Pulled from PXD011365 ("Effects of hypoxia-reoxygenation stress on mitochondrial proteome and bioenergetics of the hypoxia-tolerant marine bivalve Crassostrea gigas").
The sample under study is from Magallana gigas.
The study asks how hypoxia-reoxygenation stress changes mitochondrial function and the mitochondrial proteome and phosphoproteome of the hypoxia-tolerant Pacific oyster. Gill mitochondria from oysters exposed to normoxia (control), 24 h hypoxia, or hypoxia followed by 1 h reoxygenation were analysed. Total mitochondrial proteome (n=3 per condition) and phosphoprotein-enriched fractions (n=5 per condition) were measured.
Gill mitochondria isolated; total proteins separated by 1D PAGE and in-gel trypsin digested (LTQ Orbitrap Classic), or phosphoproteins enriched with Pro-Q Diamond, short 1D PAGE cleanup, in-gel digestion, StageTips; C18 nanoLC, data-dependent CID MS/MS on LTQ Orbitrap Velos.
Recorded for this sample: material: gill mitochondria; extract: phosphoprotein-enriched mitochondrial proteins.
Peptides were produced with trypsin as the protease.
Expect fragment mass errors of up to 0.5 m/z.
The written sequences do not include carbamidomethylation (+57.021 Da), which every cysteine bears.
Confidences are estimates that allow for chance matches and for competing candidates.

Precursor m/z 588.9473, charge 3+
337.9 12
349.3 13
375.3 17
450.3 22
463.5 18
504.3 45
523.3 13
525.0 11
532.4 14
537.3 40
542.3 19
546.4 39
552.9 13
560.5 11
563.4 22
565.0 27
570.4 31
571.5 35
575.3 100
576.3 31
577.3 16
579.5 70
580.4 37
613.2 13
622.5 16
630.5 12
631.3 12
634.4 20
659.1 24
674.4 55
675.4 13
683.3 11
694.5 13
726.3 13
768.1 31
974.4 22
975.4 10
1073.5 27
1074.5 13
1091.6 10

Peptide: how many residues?
The peptide is 17 residues long.

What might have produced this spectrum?
ETFAGGGDKEVVAEAER
Assignment confidence: 90%
Other contenders: none close

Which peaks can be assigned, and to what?
375.3 = y3, 504.3 = y4, 575.3 = y5, 674.4 = y6, 337.9 = y6 2+, 630.5 = y12 2+, 659.1 = y13 2+, 694.5 = y14 2+, 463.5 = y14 3+, 768.1 = y15 2+, 563.4 = b6, 1091.6 = b11, 546.4 = b11 2+, 631.3 = b13 2+, 974.4 = b10-H2O, 537.3 = b11-H2O 2+, 622.5 = b13-H2O 2+, 576.3 = y5 iso1, 675.4 = y6 iso1, 975.4 = b10-H2O iso1